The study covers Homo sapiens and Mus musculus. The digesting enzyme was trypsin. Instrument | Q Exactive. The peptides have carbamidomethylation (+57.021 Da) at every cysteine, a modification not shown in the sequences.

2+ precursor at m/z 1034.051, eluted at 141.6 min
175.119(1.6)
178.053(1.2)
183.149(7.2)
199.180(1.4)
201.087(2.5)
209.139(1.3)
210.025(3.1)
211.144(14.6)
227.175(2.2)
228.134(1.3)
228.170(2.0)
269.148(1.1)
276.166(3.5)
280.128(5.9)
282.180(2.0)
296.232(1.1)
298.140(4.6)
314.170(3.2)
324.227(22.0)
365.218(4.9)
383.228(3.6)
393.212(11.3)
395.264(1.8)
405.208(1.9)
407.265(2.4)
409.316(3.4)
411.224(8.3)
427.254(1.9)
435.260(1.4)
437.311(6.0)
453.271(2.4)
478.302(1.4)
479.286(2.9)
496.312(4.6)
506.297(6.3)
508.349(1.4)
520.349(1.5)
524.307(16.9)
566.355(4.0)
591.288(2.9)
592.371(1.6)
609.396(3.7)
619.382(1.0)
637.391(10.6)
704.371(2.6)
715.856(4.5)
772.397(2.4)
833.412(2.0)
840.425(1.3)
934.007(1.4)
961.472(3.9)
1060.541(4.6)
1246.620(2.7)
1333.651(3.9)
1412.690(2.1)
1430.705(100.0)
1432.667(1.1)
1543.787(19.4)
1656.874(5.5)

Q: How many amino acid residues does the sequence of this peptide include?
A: Its length is 17 residues.

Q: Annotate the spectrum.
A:
mz,ion
175.119,y1+
276.166,y2+
405.208,y3+
591.288,y4+
704.371,y5+
833.412,y6+
961.472,y7+
1060.541,y8+
1246.620,y9+
1333.651,y10+
1430.705,y11+
715.856,y11++
1543.787,y12+
772.397,y12++
1656.874,y13+
934.007,y15++
201.087,b2+
298.140,b3+
411.224,b4+
524.307,b5+
637.391,b6+
1412.690,y11-H2O+
280.128,b3-H2O+
393.212,b4-H2O+
506.297,b5-H2O+
619.382,b6-H2O+
383.228,a4+
496.312,a5+
609.396,a6+
183.149,PL-CO internal
199.180,LL-CO internal
211.144,PL internal
227.175,LL internal
228.134,VQ internal
282.180,APL internal
324.227,PLL internal
395.264,APLL internal
437.311,PLLL internal

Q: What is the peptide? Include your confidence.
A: EAPLLLPSWVQELWETR, probability 99%

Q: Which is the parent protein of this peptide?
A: Neuropeptide W (NPW, Q8N729, Homo sapiens), residues 86 to 102.